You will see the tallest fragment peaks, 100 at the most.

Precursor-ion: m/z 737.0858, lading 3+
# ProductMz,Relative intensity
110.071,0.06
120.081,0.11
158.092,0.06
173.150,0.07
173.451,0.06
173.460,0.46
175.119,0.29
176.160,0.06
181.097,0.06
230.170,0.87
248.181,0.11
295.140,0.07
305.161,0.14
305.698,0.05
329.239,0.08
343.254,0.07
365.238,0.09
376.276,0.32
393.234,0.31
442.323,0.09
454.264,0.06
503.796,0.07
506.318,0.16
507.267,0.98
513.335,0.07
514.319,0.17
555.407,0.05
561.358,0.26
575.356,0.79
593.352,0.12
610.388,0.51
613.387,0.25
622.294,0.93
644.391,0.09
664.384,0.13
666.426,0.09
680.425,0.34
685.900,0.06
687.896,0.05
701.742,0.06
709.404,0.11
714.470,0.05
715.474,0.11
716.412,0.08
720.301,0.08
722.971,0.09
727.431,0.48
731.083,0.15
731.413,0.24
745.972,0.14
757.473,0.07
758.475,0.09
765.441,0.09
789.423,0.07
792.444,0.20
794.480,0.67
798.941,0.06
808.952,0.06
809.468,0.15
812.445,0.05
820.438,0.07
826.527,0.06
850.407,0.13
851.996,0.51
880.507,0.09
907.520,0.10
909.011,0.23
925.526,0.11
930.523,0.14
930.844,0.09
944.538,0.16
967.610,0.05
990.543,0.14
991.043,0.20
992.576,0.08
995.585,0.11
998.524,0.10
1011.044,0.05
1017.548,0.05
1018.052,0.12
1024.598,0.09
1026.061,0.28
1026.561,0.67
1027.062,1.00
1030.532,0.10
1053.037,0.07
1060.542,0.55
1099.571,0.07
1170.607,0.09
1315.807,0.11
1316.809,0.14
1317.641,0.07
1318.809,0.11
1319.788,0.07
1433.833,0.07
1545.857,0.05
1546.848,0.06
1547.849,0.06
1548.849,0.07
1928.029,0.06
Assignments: 175.119: y1 +R; 507.267: y4 +GQF; 622.294: y5 +D; 850.407: y7 +LN(deam); 1060.542: y9 +PL; 709.404: y10(2+) +K(tmt); 1545.857: y11 +Q; 808.952: y12(2+) +A; 909.011: y14(2+) +LS; 393.234: b1 +(tmt)-Y; 506.318: b2 +L; 593.352: b3 +S; 664.384: b4 +A; 792.444: b5 +Q; 575.356: b6(2+) +K(tmt); 680.425: b8(2+) +PL; 794.480: b10(2+) +LN(deam); 851.996: b11(2+) +D; 880.507: b12(2+) +G; 944.538: b13(2+) +Q; 158.092: y1-17; 305.161: y2-17; 720.301: y6-17; 365.238: a1; 731.083: precursor-18(3+); 731.413: precursor-17(3+); 644.391: int. SAQK(tmt); 120.081: immonium F; 230.170: cleaved tag; 1546.848: y11+i; 1547.849: y11+2i; 1548.849: y11+3i
Ranked matches:
#1 (tmt)-YLSAQK(tmt)PLLN(deam)DGQFR (99%)
Modifications: a TMT 6/10/11-plex tag on the N-terminus, a TMT 6/10/11-plex tag on K6 and deamidation on N10
Elemental formula: C95[13C]8H163N23[15N]2O28
Precursor error: +2.1 ppm
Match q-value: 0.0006
Measured neutral mass: 2208.236 Da

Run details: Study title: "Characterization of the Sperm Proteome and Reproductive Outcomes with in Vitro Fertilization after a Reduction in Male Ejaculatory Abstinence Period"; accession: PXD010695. Source organism: Homo sapiens. Conditions of this sample: material: sperm from semen; clinical group: normal. Proteolysis was carried out with trypsin. MS instrument: Orbitrap Fusion | fragmentation: HCD.